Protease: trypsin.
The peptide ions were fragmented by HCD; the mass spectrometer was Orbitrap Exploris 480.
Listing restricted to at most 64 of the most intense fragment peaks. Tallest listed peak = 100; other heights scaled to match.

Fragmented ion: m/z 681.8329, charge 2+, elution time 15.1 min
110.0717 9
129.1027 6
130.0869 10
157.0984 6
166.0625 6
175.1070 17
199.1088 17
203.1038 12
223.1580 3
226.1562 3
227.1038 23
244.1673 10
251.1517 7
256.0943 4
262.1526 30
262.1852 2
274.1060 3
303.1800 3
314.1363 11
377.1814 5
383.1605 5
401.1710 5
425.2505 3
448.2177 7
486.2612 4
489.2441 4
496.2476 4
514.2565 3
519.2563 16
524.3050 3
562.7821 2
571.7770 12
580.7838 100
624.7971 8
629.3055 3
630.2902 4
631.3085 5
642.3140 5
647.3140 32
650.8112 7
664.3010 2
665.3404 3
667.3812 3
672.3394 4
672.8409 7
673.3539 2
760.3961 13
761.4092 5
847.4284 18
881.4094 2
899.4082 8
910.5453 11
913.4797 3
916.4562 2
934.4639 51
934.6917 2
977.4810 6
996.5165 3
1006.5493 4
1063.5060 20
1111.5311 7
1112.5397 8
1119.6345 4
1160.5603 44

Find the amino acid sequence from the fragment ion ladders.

Precursor m/z 681.8329 at 2+ works out to 1361.651 Da neutral mass.

Starting from water plus a proton (19.018), the y series reads from the C-terminus:
y2 262.1526: +243.1348 = a gap consistent with D + K, or R + S
y3 377.1814: +115.0288 = D
y4 448.2177: +71.0363 = A
y5 519.2563: +71.0386 = A
y6 647.3140: +128.0577 = Q
y7 760.3961: +113.0821 = L/I
y8 847.4284: +87.0323 = S
y9 934.4639: +87.0355 = S
y10 1063.5060: +129.0421 = E
y11 1160.5603: +97.0543 = P
MH+ - last y ion: 202.10 = maybe T + T

Partial sequence: <202.10>PESSLQAAD<243.1348>. I and L are not distinguished.

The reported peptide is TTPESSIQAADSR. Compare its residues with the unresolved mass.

202.10 = TT (calculated 202.095)
243.1348 = SR (calculated 243.133)
Total: 1361.642 Da calculated, 1361.651 Da from the precursor.

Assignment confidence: very high
Peak identities: 262.1526 (y2), 377.1814 (y3), 448.2177 (y4), 519.2563 (y5), 647.3140 (y6), 760.3961 (y7), 847.4284 (y8), 934.4639 (y9), 1063.5060 (y10), 1160.5603 (y11), 580.7838 (y11^2), 631.3085 (y12^2), 203.1038 (b2), 629.3055 (y6-H2O), 630.2902 (y6-NH3), 916.4562 (y9-H2O), 571.7770 (y11-H2O^2), 175.1070 (a2), 199.1088 (int(TP)), 227.1038 (int(PE)), 256.0943 (int(ADS-H2O)), 274.1060 (int(ADS)), 314.1363 (int(PES)), 401.1710 (int(PESS)), 514.2565 (int(PESSI)), 642.3140 (int(PESSIQ))